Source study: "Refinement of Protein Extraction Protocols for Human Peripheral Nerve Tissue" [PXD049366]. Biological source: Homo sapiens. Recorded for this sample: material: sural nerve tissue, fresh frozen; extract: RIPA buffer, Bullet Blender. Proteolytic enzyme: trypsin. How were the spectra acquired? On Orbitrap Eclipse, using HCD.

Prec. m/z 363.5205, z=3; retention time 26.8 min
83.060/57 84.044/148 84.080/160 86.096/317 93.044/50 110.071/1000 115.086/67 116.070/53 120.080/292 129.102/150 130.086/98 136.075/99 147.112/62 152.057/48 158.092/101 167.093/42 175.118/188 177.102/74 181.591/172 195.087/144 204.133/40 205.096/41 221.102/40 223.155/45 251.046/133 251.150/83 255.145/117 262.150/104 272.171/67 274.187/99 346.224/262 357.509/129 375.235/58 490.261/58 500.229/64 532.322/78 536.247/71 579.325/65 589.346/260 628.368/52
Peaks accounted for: y1 175.118; y2 274.187; y4 490.261; b2 195.087; b5 500.229; y1-NH3 158.092; a2 167.093; immonium H 110.071; immonium Y 136.075
Possible sequences:
- GHAYAVTDVR	confident, 99%
Explained intensity: 35%
Protein match: Calpain-5 (CAPN5, O15484)
Precursor neutral mass: 1087.540 Da
Order not shown by the fragments: G1-H2, A3-A5, T7-D8